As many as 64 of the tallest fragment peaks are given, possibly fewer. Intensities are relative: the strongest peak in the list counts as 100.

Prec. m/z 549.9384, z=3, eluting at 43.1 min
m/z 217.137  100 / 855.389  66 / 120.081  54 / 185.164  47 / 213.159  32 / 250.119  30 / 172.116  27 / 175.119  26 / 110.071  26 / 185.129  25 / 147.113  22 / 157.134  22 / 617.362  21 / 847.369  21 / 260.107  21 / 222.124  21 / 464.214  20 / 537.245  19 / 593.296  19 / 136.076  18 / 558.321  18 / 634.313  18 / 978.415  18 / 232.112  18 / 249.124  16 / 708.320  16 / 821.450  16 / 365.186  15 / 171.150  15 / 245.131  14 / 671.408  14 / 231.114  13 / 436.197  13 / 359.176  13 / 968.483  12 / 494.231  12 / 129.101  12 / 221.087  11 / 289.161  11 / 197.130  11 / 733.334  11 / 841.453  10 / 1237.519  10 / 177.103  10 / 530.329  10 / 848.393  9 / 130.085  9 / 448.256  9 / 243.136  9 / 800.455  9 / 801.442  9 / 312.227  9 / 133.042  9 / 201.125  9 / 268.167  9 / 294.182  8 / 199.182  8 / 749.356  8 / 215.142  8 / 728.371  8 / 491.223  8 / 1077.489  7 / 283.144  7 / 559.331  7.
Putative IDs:
#1 LVVVC(cam)VMNN(-nh3)VTC(cam)TR (prob. 55%)
#2 LVVVC(cam)VMN(-nh3)NVTC(cam)TR (prob. 15%)
Identified fragments, taking the likeliest candidate:
m/z 217.137  100 (?) / 855.389  66 (?) / 120.081  54 (?) / 185.164  47 (a2+) / 213.159  32 (b2+) / 250.119  30 (?) / 172.116  27 (?) / 175.119  26 (y1+) / 110.071  26 (?) / 185.129  25 (?) / 147.113  22 (?) / 157.134  22 (?) / 617.362  21 (?) / 847.369  21 (y7+) / 260.107  21 (?) / 222.124  21 (?) / 464.214  20 (?) / 537.245  19 (y4+) / 593.296  19 (?) / 136.076  18 (?) / 558.321  18 (?) / 634.313  18 (?) / 978.415  18 (y8+) / 232.112  18 (?) / 249.124  16 (?) / 708.320  16 (?) / 821.450  16 (?) / 365.186  15 (?) / 171.150  15 (?) / 245.131  14 (?) / 671.408  14 (?) / 231.114  13 (?) / 436.197  13 (y3+) / 359.176  13 (?) / 968.483  12 (?) / 494.231  12 (?) / 129.101  12 (?) / 221.087  11 (?) / 289.161  11 (?) / 197.130  11 (?) / 733.334  11 (y6+) / 841.453  10 (?) / 1237.519  10 (y10+) / 177.103  10 (?) / 530.329  10 (?) / 848.393  9 (?) / 130.085  9 (?) / 448.256  9 (?) / 243.136  9 (?) / 800.455  9 (?) / 801.442  9 (b7+) / 312.227  9 (b3+) / 133.042  9 (imm(C(cam))) / 201.125  9 (?) / 268.167  9 (?) / 294.182  8 (?) / 199.182  8 (?) / 749.356  8 (?) / 215.142  8 (?) / 728.371  8 (?) / 491.223  8 (?) / 1077.489  7 (y9+) / 283.144  7 (?) / 559.331  7 (?).

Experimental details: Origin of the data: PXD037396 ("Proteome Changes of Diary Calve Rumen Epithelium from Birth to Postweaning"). The sample was sourced from Bos taurus. Sample details: strain: Holstein; material: rumen epithelium. Enzymatic digestion was performed using trypsin. MS2 spectra: HCD, acquired on Q Exactive HF.